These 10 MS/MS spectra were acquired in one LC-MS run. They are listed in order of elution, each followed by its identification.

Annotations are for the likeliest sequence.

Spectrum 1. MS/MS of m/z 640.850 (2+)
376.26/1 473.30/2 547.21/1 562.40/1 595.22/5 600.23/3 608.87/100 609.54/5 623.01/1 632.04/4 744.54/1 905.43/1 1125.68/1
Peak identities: 376.26 y1 +K(tmt) | 562.40 y3 +GE | 473.30 b2 +(tmt)-NE | 905.43 b6 | 632.04 prec-H2O++
First choice: (tmt)-NEM(ox)VGEK(tmt) [90%]

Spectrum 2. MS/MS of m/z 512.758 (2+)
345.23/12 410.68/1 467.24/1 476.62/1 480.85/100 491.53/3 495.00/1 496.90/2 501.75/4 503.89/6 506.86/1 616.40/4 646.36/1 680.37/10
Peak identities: 680.37 y6 | 345.23 b1 +(tmt)-D | 503.89 prec-H2O++
First choice: (tmt)-DPFGGM(ox)R [90%]

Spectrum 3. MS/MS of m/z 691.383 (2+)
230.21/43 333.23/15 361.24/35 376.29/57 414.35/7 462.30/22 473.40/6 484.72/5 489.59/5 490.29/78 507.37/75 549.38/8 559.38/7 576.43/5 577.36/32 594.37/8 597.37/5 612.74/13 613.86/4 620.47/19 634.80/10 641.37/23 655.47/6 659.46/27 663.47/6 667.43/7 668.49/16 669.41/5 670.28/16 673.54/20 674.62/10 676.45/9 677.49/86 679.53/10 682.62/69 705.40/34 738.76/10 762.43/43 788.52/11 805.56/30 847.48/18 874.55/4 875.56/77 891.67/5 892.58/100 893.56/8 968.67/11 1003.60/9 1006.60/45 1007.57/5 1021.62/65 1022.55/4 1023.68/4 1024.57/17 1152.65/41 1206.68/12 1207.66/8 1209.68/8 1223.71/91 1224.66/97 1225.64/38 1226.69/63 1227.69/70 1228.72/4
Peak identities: 376.29 y1 +K(tmt) | 507.37 y2 +M | 620.47 y3 +I | 677.49 y4 +G | 805.56 y5 +Q | 892.58 y6 +S | 1021.62 y7 +E | 361.24 b1 +(tmt)-M | 490.29 b2 +E | 577.36 b3 +S | 705.40 b4 +Q | 762.43 b5 +G | 875.56 b6 +I | 1006.60 b7 +M | 659.46 y4-H2O | 788.52 y5-NH3 | 874.55 y6-H2O | 1003.60 y7-H2O | 559.38 b3-H2O | 333.23 a1 | 462.30 a2 | 549.38 a3 | 847.48 a6 | 682.62 prec-H2O++ | 893.56 y6 13C | 1007.57 b7 13C | 1022.55 y7 13C
First choice: (tmt)-MESQGIMK(tmt) [99%]

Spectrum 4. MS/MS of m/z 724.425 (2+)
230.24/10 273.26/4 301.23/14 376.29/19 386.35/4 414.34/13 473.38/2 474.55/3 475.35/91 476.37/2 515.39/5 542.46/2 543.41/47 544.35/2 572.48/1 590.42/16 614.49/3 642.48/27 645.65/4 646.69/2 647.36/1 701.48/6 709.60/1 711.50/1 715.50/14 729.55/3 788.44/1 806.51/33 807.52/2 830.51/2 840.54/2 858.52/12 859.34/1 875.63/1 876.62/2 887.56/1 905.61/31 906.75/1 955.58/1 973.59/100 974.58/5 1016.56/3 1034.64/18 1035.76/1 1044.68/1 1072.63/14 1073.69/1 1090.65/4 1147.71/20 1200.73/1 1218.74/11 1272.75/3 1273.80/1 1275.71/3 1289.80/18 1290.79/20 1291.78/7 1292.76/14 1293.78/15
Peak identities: 376.29 y1 +K(tmt) | 475.35 y2 +V | 590.42 y3 +D | 806.51 y5 +SE | 905.61 y6 +V | 1034.64 y7 +E | 1147.71 y8 +L | 301.23 b1 +(tmt)-A | 414.34 b2 +L | 543.41 b3 +E | 642.48 b4 +V | 729.55 b5 +S | 858.52 b6 +E | 973.59 b7 +D | 1072.63 b8 +V | 887.56 y6-H2O | 1016.56 y7-H2O | 711.50 b5-H2O | 840.54 b6-H2O | 955.58 b7-H2O | 273.26 a1 | 386.35 a2 | 515.39 a3 | 614.49 a4 | 830.51 a6 | 715.50 prec-H2O++ | 476.37 y2 13C | 544.35 b3 13C | 807.52 y5 13C | 859.34 b6 13C | 906.75 y6 13C | 974.58 b7 13C | 1035.76 y7 13C | 1073.69 b8 13C
First choice: (tmt)-ALEVSEDVK(tmt) [99%]

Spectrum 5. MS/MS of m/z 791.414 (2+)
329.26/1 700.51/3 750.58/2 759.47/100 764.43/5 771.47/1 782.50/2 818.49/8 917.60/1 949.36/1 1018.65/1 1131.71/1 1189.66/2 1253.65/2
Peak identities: 764.43 y6 | 1253.65 y10 | 329.26 b1 +(tmt)-V | 818.49 b5 | 917.60 b6 +V | 1018.65 b7 +T | 1131.71 b8 +I | 782.50 prec-H2O++
First choice: (tmt)-VC(cam)LTDVTIM(ox)ER [90%]

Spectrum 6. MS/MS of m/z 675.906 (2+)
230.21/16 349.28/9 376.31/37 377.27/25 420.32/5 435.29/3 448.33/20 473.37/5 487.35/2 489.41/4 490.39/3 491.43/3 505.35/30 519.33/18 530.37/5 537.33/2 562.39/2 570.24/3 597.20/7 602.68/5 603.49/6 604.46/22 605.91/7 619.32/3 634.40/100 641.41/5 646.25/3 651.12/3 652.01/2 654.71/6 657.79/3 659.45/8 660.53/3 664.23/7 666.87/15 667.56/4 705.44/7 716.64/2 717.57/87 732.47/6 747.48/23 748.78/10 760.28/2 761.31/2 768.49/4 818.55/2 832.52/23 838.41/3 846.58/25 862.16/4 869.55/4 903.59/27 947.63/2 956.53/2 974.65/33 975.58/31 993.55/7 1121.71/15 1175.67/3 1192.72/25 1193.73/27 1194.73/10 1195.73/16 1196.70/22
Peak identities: 376.31 y1 +K(tmt) | 505.35 y2 +E | 604.46 y3 +V | 717.57 y4 +L | 832.52 y5 +D | 903.59 y6 +A | 974.65 y7 +A | 377.27 b1 +(tmt)-F | 448.33 b2 +A | 519.33 b3 +A | 634.40 b4 +D | 747.48 b5 +L | 846.58 b6 +V | 487.35 y2-H2O | 956.53 y7-H2O | 349.28 a1 | 420.32 a2 | 491.43 a3 | 818.55 a6 | 947.63 a7 | 666.87 prec-H2O++
First choice: (tmt)-FAADLVEK(tmt) [99%]

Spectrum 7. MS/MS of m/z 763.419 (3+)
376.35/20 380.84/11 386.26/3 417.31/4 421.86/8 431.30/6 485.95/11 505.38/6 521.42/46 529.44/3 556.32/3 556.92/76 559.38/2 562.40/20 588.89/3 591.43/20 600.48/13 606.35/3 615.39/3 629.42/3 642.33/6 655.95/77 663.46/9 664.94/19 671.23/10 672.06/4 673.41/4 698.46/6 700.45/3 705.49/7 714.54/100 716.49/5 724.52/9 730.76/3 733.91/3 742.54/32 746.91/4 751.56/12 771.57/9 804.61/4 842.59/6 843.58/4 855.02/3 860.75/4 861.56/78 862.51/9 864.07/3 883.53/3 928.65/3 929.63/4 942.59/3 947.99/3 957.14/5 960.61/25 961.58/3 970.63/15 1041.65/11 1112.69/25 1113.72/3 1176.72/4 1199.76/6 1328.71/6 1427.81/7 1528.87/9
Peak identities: 376.35 y1 +K(tmt) | 505.38 y2 +E | 562.40 y3 +G | 663.46 y4 +T | 380.84 y5++ +P | 861.56 y6 +T | 431.30 y6++ | 960.61 y7 +V | 1176.72 y9 +SE | 588.89 y9++ | 529.44 b3 +(tmt)-VAE | 642.33 b4 +L | 771.57 b5 +E | 842.59 b6 +A | 970.63 b7 +Q | 485.95 b7++ | 1041.65 b8 +A | 521.42 b8++ | 1112.69 b9 +A | 556.92 b9++ | 1199.76 b10 +S | 600.48 b10++ | 1328.71 b11 +E | 664.94 b11++ | 1427.81 b12 +V | 714.54 b12++ | 1528.87 b13 +T | 864.07 b15++ +PT | 957.14 b17++ +GE | 742.54 y5-H2O | 615.39 y10-H2O++ | 591.43 b10-H2O++ | 655.95 b11-H2O++ | 705.49 b12-H2O++ | 804.61 b14-H2O++ | 855.02 b15-H2O++ | 883.53 b16-H2O++ | 862.51 y6 13C | 961.58 y7 13C | 1113.72 b9 13C
First choice: (tmt)-VAELEAQAASEVTPTGEK(tmt) [99%]

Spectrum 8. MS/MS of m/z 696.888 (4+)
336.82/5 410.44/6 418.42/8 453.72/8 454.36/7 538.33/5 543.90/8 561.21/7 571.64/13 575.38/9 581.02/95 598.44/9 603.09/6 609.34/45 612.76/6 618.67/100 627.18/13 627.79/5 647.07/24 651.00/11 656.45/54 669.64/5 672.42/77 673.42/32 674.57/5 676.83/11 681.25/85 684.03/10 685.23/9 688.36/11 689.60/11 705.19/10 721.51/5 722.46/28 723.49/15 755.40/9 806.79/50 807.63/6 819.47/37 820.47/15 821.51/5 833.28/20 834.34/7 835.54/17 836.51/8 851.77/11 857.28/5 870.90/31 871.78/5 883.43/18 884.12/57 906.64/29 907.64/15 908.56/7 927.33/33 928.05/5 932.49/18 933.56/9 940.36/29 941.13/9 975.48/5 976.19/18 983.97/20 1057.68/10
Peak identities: 575.38 y5 | 672.42 y6 +P | 336.82 y6++ | 819.47 y7 +M(ox) | 410.44 y7++ | 932.49 y8 +I | 833.28 y14++ | 883.43 y15++ +T | 940.36 y16++ +I | 627.18 y16+++ | 651.00 y17+++ +A | 722.46 b4 | 835.54 b5 +L | 906.64 b6 +A | 806.79 b12++ | 581.02 b13+++ +Q | 927.33 b14++ +I | 618.67 b14+++ | 983.97 b15++ +I | 647.07 y11-H2O++ | 870.90 b13++ or b21+++ | 673.42 y6 13C | 723.49 b4 13C | 820.47 y7 13C | 836.51 b5 13C | 907.64 b6 13C | 933.56 y8 13C
First choice: (tmt)-YISELAITTRPHQIIM(ox)PSAIER [99%]

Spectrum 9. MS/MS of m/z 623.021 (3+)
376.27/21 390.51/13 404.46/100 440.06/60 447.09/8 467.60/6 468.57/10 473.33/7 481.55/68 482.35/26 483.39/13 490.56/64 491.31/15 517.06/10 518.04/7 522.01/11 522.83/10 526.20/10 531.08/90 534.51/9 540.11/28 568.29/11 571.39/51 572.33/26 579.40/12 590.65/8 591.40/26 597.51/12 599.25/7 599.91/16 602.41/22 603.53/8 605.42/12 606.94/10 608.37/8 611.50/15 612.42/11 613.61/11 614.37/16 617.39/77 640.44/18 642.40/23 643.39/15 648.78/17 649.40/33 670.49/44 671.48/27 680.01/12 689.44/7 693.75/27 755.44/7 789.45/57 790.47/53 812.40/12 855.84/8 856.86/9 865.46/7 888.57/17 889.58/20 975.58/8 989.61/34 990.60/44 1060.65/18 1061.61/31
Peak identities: 482.35 y4 | 642.40 y5 +C(cam) | 789.45 y6 +F | 888.57 y7 +V | 989.61 y8 +T | 1060.65 y9 +A | 531.08 y9++ | 599.25 y10++ +H | 571.39 b3 +(tmt)-VLE | 670.49 b4 +V | 404.46 b5++ +H | 440.06 b6++ +A | 490.56 b7++ +T | 540.11 b8++ +V | 693.75 b10++ +FC(cam) | 481.55 b7-H2O++ | 617.39 prec-H2O+++
First choice: (tmt)-VLEVHATVFC(cam)PPLR [99%]

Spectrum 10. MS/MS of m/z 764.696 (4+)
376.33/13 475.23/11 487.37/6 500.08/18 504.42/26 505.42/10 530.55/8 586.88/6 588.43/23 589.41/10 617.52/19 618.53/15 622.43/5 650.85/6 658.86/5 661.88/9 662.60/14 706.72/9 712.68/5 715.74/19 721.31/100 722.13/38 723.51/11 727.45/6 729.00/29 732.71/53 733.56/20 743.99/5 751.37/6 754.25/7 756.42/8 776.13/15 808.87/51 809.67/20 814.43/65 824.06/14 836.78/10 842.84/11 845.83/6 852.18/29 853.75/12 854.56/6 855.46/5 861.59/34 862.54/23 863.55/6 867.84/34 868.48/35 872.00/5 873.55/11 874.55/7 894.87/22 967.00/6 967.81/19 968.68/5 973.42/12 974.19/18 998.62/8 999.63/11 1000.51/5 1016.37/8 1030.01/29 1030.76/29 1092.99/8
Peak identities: 376.33 y1 +K(tmt) | 504.42 y2 +Q | 617.52 y3 +I | 861.59 y5 +ED | 998.62 y6 +H | 500.08 y6++ | 808.87 y12++ | 588.43 b3 +(tmt)-NML | 873.55 b6 +PST | 721.31 b9++ +PLK(tmt) | 867.84 b12++ +PPV | 973.42 b14++ +PN | 1030.01 b15++ +L | 487.37 y2-NH3 | 732.71 b16+++ or y4 | 505.42 y2 13C | 589.41 b3 13C | 862.54 y5 13C | 874.55 b6 13C
First choice: (tmt)-NMLPSTPLK(tmt)PPVPNLHEDIQK(tmt) [99%]

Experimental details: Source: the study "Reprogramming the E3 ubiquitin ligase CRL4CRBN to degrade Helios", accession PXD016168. The sample under study is from Homo sapiens. Sample conditions: run type: fraction series; strain: Jurkat; material: cells; health: T-cell acute lymphoblastic leukemia cell line; time: 4 hours; tmt channels: vehicle (DMSO) x3, ALV1 1 µM, ALV2 1 µM; fraction: 24. The enzyme used for digestion was trypsin. The instrument in this experiment was Orbitrap Fusion Lumos; ions were fragmented by CID. Fragment tolerance: 0.5 m/z.